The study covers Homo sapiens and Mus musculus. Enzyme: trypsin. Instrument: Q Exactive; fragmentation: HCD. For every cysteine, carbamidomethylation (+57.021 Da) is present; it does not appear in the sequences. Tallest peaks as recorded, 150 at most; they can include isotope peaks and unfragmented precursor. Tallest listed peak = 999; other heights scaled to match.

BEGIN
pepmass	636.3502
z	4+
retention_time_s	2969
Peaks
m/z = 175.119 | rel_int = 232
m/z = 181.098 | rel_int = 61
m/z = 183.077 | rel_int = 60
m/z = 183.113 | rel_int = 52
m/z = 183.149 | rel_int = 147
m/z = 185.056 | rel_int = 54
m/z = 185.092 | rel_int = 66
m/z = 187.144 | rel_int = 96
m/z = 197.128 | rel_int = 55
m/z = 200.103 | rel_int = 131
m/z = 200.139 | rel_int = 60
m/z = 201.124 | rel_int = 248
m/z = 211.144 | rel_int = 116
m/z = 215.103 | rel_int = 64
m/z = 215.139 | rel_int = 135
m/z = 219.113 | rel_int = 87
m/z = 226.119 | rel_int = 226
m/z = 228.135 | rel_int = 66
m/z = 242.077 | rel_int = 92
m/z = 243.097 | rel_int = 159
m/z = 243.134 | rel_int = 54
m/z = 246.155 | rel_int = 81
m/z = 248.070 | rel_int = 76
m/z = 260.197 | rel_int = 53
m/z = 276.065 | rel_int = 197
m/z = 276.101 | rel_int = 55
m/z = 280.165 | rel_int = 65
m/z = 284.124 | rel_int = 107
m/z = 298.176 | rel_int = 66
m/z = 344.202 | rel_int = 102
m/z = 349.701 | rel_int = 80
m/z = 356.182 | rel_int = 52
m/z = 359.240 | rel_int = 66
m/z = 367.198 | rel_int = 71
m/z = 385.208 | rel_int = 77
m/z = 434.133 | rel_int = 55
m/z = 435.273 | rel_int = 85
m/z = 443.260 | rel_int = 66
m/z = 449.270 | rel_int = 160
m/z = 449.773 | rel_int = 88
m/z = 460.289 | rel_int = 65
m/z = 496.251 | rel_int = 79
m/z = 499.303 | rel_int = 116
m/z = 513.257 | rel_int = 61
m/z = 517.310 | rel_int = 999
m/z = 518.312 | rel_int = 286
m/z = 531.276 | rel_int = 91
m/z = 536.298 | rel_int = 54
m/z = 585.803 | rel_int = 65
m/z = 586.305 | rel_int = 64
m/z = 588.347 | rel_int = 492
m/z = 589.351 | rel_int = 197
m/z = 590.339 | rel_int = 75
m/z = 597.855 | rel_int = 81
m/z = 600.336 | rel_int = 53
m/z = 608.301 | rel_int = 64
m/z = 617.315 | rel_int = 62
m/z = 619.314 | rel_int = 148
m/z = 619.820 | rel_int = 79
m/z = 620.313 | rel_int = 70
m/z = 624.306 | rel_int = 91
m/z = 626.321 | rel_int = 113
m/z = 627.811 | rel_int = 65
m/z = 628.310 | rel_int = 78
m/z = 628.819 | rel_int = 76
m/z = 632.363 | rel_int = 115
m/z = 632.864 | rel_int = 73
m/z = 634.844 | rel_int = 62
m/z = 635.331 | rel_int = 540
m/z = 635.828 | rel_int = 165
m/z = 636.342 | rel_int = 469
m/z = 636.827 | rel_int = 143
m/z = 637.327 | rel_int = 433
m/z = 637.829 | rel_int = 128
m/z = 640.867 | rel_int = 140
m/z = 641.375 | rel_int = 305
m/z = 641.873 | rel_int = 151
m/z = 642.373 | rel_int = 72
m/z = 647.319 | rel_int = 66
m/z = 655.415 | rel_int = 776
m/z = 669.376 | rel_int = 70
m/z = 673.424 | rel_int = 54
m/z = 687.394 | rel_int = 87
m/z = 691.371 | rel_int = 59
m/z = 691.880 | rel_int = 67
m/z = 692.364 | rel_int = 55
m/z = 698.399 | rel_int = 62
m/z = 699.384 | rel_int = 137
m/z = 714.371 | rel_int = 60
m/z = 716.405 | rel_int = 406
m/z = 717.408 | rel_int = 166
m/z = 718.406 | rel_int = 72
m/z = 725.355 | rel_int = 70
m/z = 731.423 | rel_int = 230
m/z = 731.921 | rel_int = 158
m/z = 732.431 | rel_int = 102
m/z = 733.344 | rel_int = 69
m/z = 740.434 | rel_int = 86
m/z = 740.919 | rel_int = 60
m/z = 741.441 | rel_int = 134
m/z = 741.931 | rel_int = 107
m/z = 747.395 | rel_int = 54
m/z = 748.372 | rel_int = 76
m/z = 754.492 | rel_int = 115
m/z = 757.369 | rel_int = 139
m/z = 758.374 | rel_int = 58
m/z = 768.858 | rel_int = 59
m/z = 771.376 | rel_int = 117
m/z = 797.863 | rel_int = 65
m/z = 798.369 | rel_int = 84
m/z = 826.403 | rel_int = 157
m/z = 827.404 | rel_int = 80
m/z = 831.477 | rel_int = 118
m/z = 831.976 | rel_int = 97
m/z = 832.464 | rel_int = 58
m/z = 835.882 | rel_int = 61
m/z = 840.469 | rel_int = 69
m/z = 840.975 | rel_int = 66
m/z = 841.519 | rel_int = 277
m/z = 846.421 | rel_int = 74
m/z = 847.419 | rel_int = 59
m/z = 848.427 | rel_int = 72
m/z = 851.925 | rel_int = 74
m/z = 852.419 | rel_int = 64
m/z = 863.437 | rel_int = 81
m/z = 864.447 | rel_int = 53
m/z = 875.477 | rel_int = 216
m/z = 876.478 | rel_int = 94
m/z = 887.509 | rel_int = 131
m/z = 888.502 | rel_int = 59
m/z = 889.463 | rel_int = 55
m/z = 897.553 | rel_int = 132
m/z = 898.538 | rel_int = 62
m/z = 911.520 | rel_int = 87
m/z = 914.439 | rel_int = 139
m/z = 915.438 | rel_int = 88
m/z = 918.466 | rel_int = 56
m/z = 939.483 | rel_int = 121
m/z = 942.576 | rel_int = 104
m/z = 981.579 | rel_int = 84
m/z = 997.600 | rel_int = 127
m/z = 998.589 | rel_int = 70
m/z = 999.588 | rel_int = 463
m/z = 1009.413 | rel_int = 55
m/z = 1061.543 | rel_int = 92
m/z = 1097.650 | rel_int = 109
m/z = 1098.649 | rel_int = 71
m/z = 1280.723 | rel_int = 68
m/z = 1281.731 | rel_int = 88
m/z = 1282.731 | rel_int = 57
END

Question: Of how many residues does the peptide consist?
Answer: Residues: 24.

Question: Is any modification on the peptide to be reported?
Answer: Affirmative: oxidation on M17.

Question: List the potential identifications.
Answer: SLPPHQKVPLPSLSPTM[+15.9949]QAGTIAR
Match probability: 99%

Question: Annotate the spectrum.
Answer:
175.119 → y1
246.155 → y2
359.240 → y3
460.289 → y4
517.310 → y5
588.347 → y6
716.405 → y7
863.437 → y8
1061.543 → y10
531.276 → y10^2+
201.124 → b2
298.176 → b3
887.509 → b8
1097.650 → b10
597.855 → b11^2+
1281.731 → b12
641.375 → b12^2+
443.260 → y4-17
499.303 → y5-18
698.399 → y7-18
699.384 → y7-17
349.701 → y7-18^2+
846.421 → y8-17
714.371 → y14-18^2+
183.113 → b2-18
280.165 → b3-18
632.363 → b12-18^2+
831.477 → b16-18^2+
385.208 → internal PSLS
590.339 → internal PHQKV
687.394 → internal PPHQKV
518.312 → y5 M+1
589.351 → y6 M+1
632.864 → b12-18^2+ M+1
641.873 → b12^2+ M+1
642.373 → b12^2+ M+2
717.408 → y7 M+1
718.406 → y7 M+2
831.976 → b16-18^2+ M+1
847.419 → y8-17 M+1
864.447 → y8 M+1
1098.649 → b10 M+1
1282.731 → b12 M+1

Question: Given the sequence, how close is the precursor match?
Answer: Error in ppm: -0.8 (calculated m/z 636.3507).

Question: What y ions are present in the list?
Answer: y1, y2, y3, y4, y5, y6, y7, y8 and y10.

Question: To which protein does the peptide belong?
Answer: Dihydrolipoyllysine-residue acetyltransferase component of pyruvate dehydrogenase complex, mitochondrial (DLAT, P10515, Homo sapiens), residues 87 to 110; it is shared, with other genes numbering 1.

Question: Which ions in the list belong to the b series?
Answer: b2, b3, b8, b10, b11 and b12.